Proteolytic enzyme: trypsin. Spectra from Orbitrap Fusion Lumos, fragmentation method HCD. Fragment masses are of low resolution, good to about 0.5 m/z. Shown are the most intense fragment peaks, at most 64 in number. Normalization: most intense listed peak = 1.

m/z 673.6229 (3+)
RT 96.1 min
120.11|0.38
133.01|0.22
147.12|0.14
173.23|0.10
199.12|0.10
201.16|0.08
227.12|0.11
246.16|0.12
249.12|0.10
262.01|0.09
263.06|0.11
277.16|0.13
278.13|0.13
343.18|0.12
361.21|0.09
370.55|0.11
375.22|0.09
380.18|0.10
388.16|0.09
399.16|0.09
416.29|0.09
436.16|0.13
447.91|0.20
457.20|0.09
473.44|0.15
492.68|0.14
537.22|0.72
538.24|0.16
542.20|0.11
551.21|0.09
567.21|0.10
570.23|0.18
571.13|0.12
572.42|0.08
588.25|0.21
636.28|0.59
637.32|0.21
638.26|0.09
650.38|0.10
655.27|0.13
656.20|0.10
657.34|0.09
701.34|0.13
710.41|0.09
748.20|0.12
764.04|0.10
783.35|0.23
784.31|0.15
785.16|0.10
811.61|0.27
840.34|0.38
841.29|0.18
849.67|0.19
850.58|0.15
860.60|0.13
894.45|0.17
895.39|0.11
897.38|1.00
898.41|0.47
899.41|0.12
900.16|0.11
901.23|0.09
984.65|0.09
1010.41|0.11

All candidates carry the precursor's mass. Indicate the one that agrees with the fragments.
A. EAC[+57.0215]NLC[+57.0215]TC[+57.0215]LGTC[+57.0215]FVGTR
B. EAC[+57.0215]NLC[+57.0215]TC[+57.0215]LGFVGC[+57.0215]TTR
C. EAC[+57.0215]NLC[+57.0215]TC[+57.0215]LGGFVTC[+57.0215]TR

C, i.e. EAC[+57.0215]NLC[+57.0215]TC[+57.0215]LGGFVTC[+57.0215]TR. Matched b and y ions by option: 10 for A, 10 for B and 12 for C.

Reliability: 99%
Matched peaks: 120.11: immonium F, 201.16: b2, 436.16: y3, 537.22: y4, 538.24: y4+i, 570.23: b5-H2O, 588.25: b5, 636.28: y5, 637.32: y5+i, 748.20: b6, 783.35: y6, 840.34: y7, 841.29: y7+i, 897.38: y8, 898.41: y8+i, 1010.41: y9